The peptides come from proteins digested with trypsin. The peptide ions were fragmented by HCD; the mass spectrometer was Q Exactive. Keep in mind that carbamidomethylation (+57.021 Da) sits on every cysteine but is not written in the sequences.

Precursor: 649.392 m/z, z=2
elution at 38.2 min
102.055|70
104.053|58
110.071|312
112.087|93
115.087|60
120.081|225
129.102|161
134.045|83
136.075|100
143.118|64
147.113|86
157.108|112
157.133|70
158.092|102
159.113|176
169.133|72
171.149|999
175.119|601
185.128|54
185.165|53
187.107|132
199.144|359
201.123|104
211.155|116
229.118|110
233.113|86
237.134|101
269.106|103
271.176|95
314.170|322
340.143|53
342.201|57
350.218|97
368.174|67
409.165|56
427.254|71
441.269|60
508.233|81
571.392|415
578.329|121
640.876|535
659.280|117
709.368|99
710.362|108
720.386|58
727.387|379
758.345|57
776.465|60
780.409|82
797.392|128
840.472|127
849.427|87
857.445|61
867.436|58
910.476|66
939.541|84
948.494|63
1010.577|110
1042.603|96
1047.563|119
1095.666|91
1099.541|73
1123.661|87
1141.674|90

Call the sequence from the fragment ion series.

For precursor m/z 649.392 and charge 2+: neutral mass 1296.769 Da.

y series, read from the C-terminus, starting from water plus a proton (19.018):
y1 175.119: +156.101 = R
y? 571.392: +396.273 = a gap (residues unknown)
y? 1042.603: +471.211 = a gap (residues unknown)
y? 1141.674: +99.071 = V
End of the y ladder to MH+: 156.10 = R

b-ion series, N-terminus onward, starting at 1.007 (a proton):
b? 727.387: +726.380 = a gap (residues unknown)
b? 840.472: +113.085 = L/I
b? 939.541: +99.069 = V
b? 1010.577: +71.036 = A
b? 1123.661: +113.084 = L/I
Step from the last b ion to MH+ less water: 156.11 = R

These singly charged ions give only part of the sequence: RV[471.211 Da]LVALR. L is written for L/I.

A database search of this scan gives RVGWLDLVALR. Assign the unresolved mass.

471.211: GWLD, 471.212 by calculation
Calculated mass 1296.767 Da; observed 1296.769 Da.

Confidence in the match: 0.99
Ion assignments:
112.087,immonium R-NH3
157.108,y1-H2O
158.092,y1-NH3
175.119,y1
271.176,y2-NH3
342.201,LDL internal
441.269,LDLV internal
571.392,y5
640.876,precursor-NH3²⁺
710.362,b6-NH3
727.387,b6
840.472,b7
939.541,b8
1010.577,b9
1042.603,y9
1095.666,a10
1123.661,b10
1141.674,y10